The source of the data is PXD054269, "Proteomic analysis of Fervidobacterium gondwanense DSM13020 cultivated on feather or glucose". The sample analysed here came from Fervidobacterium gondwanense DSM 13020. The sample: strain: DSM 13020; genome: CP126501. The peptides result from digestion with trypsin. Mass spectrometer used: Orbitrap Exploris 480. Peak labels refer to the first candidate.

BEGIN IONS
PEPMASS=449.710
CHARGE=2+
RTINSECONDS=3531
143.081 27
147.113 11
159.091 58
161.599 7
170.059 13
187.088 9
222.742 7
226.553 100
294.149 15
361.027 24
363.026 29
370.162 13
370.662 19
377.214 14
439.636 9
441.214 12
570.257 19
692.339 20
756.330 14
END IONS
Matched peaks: b2 143.081, y1 147.113, imm(W) 159.091, y2 294.149, y5-NH3²⁺ 370.162, y3 441.214, y4 570.257, y5-CH4SO 692.339, y5 756.330
Best hit: AAWEFM[Oxidation]K
Assignment confidence: 0.99
PTMs: oxidation on M6
Chemical formula: C42H59N9O11S
Intensity explained: 45%
Cleavages seen: 5 of 6
Measured neutral mass: 897.405 Da
Residues the ladder does not order: none